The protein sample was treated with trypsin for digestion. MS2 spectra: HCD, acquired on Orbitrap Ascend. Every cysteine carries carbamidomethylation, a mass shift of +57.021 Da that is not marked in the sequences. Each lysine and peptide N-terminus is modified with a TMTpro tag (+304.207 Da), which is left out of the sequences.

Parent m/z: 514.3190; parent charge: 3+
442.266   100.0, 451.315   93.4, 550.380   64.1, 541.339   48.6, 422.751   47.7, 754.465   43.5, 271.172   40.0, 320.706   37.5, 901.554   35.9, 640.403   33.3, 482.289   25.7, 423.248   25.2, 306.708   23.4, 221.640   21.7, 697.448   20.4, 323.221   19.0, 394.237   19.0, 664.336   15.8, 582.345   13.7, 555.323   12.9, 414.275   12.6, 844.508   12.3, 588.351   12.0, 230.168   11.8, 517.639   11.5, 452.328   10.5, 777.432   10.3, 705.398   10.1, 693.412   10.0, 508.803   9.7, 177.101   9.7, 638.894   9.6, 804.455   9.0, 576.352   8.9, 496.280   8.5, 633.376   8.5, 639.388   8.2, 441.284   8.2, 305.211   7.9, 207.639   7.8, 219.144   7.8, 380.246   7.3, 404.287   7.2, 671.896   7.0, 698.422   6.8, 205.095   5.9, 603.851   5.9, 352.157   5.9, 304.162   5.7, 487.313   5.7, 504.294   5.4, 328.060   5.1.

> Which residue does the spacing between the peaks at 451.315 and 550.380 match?
Subtraction gives 99.065, which matches the residue mass of valine (V) (99.068).

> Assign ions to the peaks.
451.315  y1 +K
550.380  y2 +V
697.448  y3 +F
754.465  y4 +G
901.554  y5 +F
442.266  b1 +H
221.640  b1^2
541.339  b2 +V
271.172  b2^2
640.403  b3 +V
320.706  b3^2
394.237  b4^2 +F
844.508  b5 +G
422.751  b5^2
496.280  b6^2 +F
414.275  a1
177.101  internal-FG-CO
205.095  internal-FG
304.162  internal-VFG
305.211  whole tag

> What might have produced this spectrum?
HVVFGFVK (99%)